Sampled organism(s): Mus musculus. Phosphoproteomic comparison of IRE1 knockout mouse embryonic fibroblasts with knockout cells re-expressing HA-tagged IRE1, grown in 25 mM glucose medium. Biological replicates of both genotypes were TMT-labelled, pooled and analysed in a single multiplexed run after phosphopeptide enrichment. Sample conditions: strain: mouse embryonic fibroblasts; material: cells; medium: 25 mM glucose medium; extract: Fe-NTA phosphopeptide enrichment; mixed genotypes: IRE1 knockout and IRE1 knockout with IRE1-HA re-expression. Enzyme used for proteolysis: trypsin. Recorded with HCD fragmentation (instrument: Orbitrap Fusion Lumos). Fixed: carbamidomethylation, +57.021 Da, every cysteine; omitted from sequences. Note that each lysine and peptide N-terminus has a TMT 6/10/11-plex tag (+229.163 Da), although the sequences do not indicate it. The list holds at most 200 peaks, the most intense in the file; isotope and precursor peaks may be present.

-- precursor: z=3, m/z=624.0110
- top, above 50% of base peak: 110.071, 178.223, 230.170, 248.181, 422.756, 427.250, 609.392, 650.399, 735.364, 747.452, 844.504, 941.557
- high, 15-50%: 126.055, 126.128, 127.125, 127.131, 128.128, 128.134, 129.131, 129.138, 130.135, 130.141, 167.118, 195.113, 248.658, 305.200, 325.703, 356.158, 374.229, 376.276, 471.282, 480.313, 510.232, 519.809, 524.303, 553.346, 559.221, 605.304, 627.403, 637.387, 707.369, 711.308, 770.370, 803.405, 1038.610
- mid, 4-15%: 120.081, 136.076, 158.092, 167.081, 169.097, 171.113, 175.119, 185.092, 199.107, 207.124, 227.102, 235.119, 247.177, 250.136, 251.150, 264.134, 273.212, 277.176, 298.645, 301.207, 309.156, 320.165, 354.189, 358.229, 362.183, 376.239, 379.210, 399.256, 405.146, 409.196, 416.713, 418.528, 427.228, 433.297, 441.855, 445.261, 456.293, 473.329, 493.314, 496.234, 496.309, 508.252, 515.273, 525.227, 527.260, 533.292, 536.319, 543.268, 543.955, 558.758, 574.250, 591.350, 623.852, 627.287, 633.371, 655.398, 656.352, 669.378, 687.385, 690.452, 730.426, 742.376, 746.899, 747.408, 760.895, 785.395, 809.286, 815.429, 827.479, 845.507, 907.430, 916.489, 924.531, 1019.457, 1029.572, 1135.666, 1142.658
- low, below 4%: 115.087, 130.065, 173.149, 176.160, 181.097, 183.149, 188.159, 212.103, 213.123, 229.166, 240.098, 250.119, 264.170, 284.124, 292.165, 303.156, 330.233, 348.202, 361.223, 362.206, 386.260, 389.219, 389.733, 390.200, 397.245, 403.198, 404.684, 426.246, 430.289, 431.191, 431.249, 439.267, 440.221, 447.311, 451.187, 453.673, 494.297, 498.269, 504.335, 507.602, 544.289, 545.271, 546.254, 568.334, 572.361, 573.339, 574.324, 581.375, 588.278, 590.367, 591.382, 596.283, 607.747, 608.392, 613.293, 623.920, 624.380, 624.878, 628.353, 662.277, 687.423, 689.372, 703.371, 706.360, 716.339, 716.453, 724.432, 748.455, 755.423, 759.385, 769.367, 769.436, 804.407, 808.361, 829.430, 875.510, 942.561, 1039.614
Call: AGS(ph)PLPPPPPPPPLAR
Confidence: 99%
Other contenders: none
Theoretical neutral mass: 1869.0117 Da
Matched intensity: 55%
Backbone bonds with an ion: 12 of 15
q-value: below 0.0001
Source protein: Basic helix-loop-helix transcription factor scleraxis (Scx, Q64124)
Protein positions: 158-173
Residues whose order the peaks leave open: P4-L5, P13-A15
Peak identities:
126.128 tag reporter
127.125 tag reporter
127.131 tag reporter
128.128 tag reporter
128.134 tag reporter
129.131 tag reporter
129.138 tag reporter
130.135 tag reporter
130.141 tag reporter
158.092 y1-17
167.118 int. PP-28
175.119 y1
195.113 int. PP
230.170 intact tag
273.212 a1
277.176 y5^2+
292.165 int. PPP
301.207 b1
325.703 y6^2+
330.233 a2
358.229 b2
374.229 y7^2+
389.219 int. PPPP
422.756 y8^2+
427.250 b3-98
439.267 y4-17
456.293 y4
471.282 y9^2+
519.809 y10^2+
524.303 b4-98
525.227 b3
536.319 y5-17
553.346 y5
568.334 y11^2+
573.339 int. PPPPLA
591.350 precursor-98^3+
633.371 y6-17
637.387 b5-98
650.399 y6
707.369 a5
730.426 y7-17
735.364 b5
747.452 y7
748.455 y7 13C
827.479 y8-17
844.504 y8
845.507 y8 13C
924.531 y9-17
941.557 y9
942.561 y9 13C
1038.610 y10
1039.614 y10 13C
1135.666 y11